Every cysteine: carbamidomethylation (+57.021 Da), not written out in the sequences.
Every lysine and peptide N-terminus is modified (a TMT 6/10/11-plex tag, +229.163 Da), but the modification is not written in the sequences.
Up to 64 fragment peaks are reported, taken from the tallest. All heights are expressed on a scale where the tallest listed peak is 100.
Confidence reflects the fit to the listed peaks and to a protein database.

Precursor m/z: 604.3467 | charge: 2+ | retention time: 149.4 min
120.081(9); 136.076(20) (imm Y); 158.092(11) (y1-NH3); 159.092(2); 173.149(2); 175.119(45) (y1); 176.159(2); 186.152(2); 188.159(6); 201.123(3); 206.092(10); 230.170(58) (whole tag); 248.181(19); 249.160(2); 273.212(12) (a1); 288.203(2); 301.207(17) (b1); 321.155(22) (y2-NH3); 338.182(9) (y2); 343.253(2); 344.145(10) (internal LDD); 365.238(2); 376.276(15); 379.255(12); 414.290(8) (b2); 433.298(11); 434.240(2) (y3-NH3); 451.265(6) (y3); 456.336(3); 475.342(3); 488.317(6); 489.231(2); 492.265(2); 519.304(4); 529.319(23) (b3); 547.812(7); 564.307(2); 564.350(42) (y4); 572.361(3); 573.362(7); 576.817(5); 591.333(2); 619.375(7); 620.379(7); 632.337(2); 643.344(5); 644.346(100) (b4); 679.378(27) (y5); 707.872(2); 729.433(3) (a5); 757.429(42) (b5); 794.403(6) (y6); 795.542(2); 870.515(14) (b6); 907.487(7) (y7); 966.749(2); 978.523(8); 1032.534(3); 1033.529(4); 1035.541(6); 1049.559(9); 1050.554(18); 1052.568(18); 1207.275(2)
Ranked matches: {"ALDDIIYR": "99%"}
PTMs: only the fixed ones
Molecular formula: C52[13C]4H91N12[15N]O16
Calculated mass: 1206.6811 Da
Mass error: -1.9 ppm
Backbone bonds with an ion: 7 of 7
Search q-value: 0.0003
Protein: Hyccin (HYCC1, Q9BYI3)

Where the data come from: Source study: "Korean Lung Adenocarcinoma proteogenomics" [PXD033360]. Species of origin: Homo sapiens. Sample details: material: lung tissue; clinical group: never-smoker lung adenocarcinoma without EGFR or ALK alteration; extract: tryptic peptides, high-pH reversed-phase fraction, global proteome; fraction: 15. Proteins were digested with trypsin. Peptides were fragmented with HCD and the spectra were recorded on Q Exactive.